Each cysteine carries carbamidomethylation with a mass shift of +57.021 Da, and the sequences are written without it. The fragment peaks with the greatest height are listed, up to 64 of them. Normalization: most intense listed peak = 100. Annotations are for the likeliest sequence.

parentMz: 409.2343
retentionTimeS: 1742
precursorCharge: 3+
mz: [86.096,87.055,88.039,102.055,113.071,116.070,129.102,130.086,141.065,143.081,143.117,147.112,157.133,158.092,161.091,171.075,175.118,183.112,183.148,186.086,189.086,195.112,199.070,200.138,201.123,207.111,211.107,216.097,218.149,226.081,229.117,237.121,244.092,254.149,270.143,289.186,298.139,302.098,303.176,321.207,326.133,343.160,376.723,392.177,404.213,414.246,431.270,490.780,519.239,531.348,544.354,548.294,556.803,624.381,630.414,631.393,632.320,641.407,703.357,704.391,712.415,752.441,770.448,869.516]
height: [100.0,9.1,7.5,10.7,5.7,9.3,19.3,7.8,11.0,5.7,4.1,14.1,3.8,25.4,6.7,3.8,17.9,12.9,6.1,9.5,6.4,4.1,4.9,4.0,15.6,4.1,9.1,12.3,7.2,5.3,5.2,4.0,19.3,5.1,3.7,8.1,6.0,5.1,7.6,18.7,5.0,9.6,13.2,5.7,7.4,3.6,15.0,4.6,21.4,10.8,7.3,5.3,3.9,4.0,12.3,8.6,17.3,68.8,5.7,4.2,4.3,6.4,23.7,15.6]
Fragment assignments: 175.118 (y1); 303.176 (y2); 431.270 (y3); 544.354 (y4); 641.407 (y5); 321.207 (y5++); 770.448 (y6); 869.516 (y7); 556.803 (y9++); 158.092 (y1-NH3); 414.246 (y3-NH3); 624.381 (y5-NH3); 752.441 (y6-H2O); 376.723 (y6-H2O++); 490.780 (y8-H2O++); 548.294 (y9-NH3++); 211.107 (b2-NH3); 200.138 (a2); 201.123 (int(EV-CO)); 216.097 (int(NE-CO)); 226.081 (int(NE-H2O)); 229.117 (int(EV)); 244.092 (int(NE)); 343.160 (int(NEV)); 86.096 (imm. L/I); 87.055 (imm. N); 102.055 (imm. E)
Shortlist: {"INEVEPIKQR": "very high, 99%"}
Mods: none
Chemical formula: C53H92N16O17
Calculated mass: 1224.6826 Da
Matched intensity: 60%
Bonds covered: 8 of 9
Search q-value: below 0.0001
Species: Mytilus edulis
Observed mass: 1224.681 Da
Residues the ladder does not order: N2-E3
Probably co-isolated: NALDDAAK (2+), giving 147.112 (y1); 186.086 (b2); 218.149 (y2); 289.186 (y3); 404.213 (y4); 519.239 (y5); 632.320 (y6); 703.357 (y7)

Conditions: The sample comes from Mytilus edulis. Sample details: material: digestive gland mitochondria; extract: phosphoprotein enrichment; treatment: normoxic control. Digestion protease: trypsin. Acquisition instrument: Q Exactive.